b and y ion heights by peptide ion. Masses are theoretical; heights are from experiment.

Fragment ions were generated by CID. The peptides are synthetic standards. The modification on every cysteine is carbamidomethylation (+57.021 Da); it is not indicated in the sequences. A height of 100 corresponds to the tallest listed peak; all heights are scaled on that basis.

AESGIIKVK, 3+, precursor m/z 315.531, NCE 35
147.113	4	y1
201.087	59	b2
244.184	4	y4++
246.181	4	y2
300.726	4	y5++
329.237	10	y6++
372.753	73	y7++
437.274	100	y8++
458.225	4	b5
487.360	27	y4
600.444	2	y5

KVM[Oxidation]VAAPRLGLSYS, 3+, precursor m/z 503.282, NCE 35
269.113	4	y2
356.145	3	y3
435.255	6	b8++
446.748	2	y8++
469.229	1	y4
474.274	4	b4
482.267	2	y9++
491.797	38	b9++
520.308	2	b10++
545.312	2	b5
576.850	18	b11++
616.349	2	b6
620.366	36	b12++
639.335	3	y6
690.371	1	y13++
701.897	100	b13++

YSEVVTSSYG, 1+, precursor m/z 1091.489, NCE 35
479.214	5	b4
514.214	7	y5
578.282	13	b5
613.283	9	y6
679.330	11	b6
712.351	7	y7
766.362	15	b7
841.394	1	y8
853.394	27	b8
1016.457	100	b9

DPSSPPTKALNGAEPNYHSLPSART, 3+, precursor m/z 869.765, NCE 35
434.236	7	y4
531.289	53	y5
621.815	67	y11++
644.373	20	y6
731.405	40	y7
750.365	20	y14++
807.387	13	y15++
810.399	13	b8
881.436	7	b9
899.448	13	y17++
938.945	13	b18++
982.461	13	b19++
994.520	13	b10
1031.527	13	y9
1039.003	27	b20++
1062.545	20	y20++
1111.072	100	y21++
1154.588	13	y22++
1242.623	27	y11
1365.664	13	b14